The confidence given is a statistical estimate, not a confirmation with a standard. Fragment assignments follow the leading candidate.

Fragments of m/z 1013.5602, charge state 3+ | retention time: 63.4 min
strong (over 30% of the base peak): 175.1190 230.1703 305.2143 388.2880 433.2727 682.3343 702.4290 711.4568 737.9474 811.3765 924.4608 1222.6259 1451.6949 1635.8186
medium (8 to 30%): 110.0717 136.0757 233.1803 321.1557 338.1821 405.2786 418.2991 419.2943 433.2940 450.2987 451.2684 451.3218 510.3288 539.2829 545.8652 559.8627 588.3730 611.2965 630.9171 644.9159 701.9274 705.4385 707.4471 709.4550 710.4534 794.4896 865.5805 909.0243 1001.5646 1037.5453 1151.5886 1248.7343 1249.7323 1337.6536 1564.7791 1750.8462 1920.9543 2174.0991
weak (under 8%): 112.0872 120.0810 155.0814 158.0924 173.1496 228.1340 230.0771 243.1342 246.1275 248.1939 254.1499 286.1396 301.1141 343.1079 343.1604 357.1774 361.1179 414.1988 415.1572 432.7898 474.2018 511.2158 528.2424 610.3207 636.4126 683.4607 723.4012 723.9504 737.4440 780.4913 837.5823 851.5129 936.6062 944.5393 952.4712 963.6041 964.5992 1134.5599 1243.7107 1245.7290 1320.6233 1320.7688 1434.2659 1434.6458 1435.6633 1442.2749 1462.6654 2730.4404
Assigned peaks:
112.0872	R-NH3 immonium
136.0757	Y immonium
155.0814	int. PG
158.0924	y1-NH3
175.1190	y1
228.1340	int. IN
230.0771	int. ND
243.1342	int. LE
254.1499	int. PGV
286.1396	int. GLD
301.1141	int. NDA
305.2143	intact tag
321.1557	y2-NH3
338.1821	y2
343.1079	int. EAC[Carbamidomethyl]-H2O
343.1604	int. IND
357.1774	int. GLDA
361.1179	int. EAC[Carbamidomethyl]
405.2786	a1
414.1988	int. DAIN
415.1572	int. NDAN
433.2727	b1
433.2940	b2^2
451.2684	y3
474.2018	int. LEAC[Carbamidomethyl]
510.3288	b4^2
539.2829	int. PGVGLD
559.8627	b5^2
588.3730	b6^2
611.2965	y4
644.9159	b7^2
682.3343	y5
702.4290	b8^2
737.9474	b9^2
794.4896	b10^2
811.3765	y6
837.5823	a2
851.5129	b11^2
865.5805	b2
909.0243	b12^2
924.4608	y7
944.5393	b13^2
952.4712	y17-NH3^2
1001.5646	b14^2
1037.5453	y8
1134.5599	y9-NH3
1151.5886	y9
1222.6259	y10
1320.6233	y11-NH3
1337.6536	y11
1451.6949	y12
1564.7791	y13
1635.8186	y14
1750.8462	y15
1920.9543	y17
2174.0991	y20
Match: [TMTpro]-QK[TMTpro]PGVGLDAINDANLLEAC[Carbamidomethyl]IYR
Certainty: confident
Modified residues: a TMTpro tag on the N-terminus, a TMTpro tag on K2 and carbamidomethylation on C19 | Error: +2.4 ppm | Matched intensity: 70% | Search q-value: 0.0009 | Species: Homo sapiens | Precursor neutral mass: 3037.659 Da

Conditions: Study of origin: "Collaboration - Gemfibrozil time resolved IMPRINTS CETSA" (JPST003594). The sample derives from Homo sapiens. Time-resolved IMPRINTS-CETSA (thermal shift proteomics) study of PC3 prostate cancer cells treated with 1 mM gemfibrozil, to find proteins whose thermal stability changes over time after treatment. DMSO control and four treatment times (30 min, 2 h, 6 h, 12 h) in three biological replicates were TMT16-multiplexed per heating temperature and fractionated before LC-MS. The sample: strain: PC3; fraction: 12. The digestion used trypsin. Measured on Q Exactive (HCD).